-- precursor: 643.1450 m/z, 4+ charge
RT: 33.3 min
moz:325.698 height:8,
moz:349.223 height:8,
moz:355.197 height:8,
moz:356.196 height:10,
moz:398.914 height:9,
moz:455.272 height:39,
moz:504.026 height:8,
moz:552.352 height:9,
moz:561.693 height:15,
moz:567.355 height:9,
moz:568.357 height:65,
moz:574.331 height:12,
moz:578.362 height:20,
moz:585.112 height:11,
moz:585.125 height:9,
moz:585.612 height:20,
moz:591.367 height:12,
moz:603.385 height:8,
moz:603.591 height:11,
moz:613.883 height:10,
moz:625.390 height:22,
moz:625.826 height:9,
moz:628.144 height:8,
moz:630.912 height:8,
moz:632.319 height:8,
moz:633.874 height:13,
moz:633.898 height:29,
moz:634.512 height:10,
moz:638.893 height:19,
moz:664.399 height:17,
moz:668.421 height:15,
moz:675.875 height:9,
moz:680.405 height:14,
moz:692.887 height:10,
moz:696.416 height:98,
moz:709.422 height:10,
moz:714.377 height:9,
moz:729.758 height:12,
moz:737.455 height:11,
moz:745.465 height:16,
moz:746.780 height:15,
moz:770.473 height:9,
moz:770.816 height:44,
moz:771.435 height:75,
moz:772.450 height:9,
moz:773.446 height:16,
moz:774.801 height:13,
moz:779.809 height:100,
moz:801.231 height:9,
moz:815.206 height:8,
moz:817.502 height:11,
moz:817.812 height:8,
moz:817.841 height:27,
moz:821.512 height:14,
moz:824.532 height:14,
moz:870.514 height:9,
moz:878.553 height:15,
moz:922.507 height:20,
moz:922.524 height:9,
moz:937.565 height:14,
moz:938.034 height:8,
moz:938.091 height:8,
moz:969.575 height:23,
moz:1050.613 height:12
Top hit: RQGLLQPEKPIVLKVVPRDAVIT
Estimated probability: 0.50
Alternatives: RQGILQPEKPIVLKVVPRDAVIT (prob. 0.50)
The sequence fits with Ile and with Leu.
Observed mass: 2568.551 Da
Fragment annotation for the leading candidate:
y7: 771.435
y8: 870.514
y9: 969.575
y15(2+): 824.532
y17(2+): 937.565
y17(3+): 625.390
b4: 455.272
b5: 568.357
b6: 696.416
b8: 922.507
b9: 1050.613
b10(2+): 574.331
b12(2+): 680.405
b15(3+): 567.355
b20(3+): 746.780
b21(3+): 779.809
b22(3+): 817.502
a6: 668.421
precursor-17(4+): 638.893
int(PEK): 355.197
int(PEKPIV): 664.399
b22(3+) M+1: 817.841

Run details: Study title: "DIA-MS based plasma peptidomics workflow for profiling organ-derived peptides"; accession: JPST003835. This sample is of Mus musculus origin. Sample details: material: liver; extract: endogenous peptide extract. There was no protease digestion in this experiment. Instrument of acquisition: timsTOF HT.